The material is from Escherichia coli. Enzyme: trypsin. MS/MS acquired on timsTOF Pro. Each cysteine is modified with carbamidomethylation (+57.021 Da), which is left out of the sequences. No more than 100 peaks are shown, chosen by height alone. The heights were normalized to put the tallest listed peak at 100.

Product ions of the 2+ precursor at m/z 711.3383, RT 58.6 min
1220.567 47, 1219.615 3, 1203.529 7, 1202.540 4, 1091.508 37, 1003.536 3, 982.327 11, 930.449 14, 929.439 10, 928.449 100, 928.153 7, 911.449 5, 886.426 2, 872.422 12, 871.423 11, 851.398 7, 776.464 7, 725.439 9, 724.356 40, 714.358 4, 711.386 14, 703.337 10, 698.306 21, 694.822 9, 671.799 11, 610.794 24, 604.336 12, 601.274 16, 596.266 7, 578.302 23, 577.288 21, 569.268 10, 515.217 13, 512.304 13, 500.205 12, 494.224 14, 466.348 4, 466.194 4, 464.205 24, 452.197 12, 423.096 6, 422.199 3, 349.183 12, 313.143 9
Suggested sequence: TTQYGFFIDSSR
Est. probability: 0.99
Modified residues: none | Formula: C64H92N16O21 | Theoretical neutral mass: 1420.6623 Da | Intensity explained: 50% | Backbone bonds with an ion: 7 of 11 | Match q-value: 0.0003 | Observed mass: 1420.662 Da | Order taken from the database: T1-Q3, S10-R12
Marked peaks: 928.449 [y8], 724.356 [y6], 1091.508 [y9], 464.205 [y4], 577.288 [y5], 698.306 [b6], 601.274 [y10-H2O²⁺], 494.224 [b4], 872.422 [y7 13C], 349.183 [y3], 871.423 [y7], 313.143 [b3-H2O], 1202.540 [y10-NH3]